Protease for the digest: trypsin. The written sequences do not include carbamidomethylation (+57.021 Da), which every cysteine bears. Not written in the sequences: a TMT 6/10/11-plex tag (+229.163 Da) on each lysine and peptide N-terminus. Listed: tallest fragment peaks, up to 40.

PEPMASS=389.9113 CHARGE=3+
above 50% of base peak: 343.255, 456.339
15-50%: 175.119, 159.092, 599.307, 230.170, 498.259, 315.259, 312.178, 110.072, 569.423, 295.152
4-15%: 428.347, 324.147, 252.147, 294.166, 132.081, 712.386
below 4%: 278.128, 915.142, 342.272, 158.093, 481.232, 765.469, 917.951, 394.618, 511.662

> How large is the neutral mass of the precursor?
1166.712 Da, found by subtracting 1.00728 from the m/z and multiplying the difference by 3.

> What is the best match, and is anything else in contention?
IIITWHR
Est. probability: 99%
Also possible: -

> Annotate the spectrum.
110.072: imm H, 158.093: y1-NH3, 159.092: imm W, 175.119: y1, 230.170: intact tag, 294.166: y2-H2O, 295.152: y2-NH3, 312.178: y2, 315.259: a1, 324.147: internal WH, 343.255: b1, 428.347: a2, 456.339: b2, 481.232: y3-NH3, 498.259: y3, 569.423: b3, 599.307: y4, 712.386: y5